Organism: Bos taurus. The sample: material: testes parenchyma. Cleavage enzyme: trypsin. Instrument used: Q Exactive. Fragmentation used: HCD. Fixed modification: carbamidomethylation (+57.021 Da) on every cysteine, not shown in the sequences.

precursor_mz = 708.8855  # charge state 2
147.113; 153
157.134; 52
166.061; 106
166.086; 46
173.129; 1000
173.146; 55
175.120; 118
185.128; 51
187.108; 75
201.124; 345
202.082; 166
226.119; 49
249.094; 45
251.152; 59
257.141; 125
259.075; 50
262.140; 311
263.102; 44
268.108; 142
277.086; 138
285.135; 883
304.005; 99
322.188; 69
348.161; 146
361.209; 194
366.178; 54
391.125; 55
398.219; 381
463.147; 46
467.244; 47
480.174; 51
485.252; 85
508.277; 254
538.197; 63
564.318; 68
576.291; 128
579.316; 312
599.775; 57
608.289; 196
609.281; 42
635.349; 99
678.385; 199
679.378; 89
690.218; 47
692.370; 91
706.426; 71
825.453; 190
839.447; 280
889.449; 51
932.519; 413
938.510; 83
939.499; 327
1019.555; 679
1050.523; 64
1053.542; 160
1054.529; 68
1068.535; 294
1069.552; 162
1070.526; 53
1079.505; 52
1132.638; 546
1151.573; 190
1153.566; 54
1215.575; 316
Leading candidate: FHISPEGFLTIR
How sure: 99%
Other contenders: -
Modifications: none; Monoisotopic mass: 1415.7561 Da; Precursor mass error: +0.2 ppm; Intensity explained: 32%; Backbone bonds with an ion: 6 of 11; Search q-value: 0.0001; Observed mass: 1415.756 Da; Order taken from the database: P5-E6, G7-I11
Peak identities: {"285.135": "b2", "1019.555": "y9", "1132.638": "y10", "932.519": "y8", "398.219": "b3", "257.141": "a2", "175.120": "y1", "635.349": "y11++", "485.252": "b4", "706.426": "y6", "467.244": "b4-H2O"}
Another precursor seems to contribute: TVM(ox)ENFVAFVDK [z=2] - y1 147.113, b2 201.124, y2 262.140, b3 348.161, y3 361.209, y4 508.277, y5 579.316, y6 678.385, y7 825.453, y8 939.499, y9 1068.535, y10 1215.575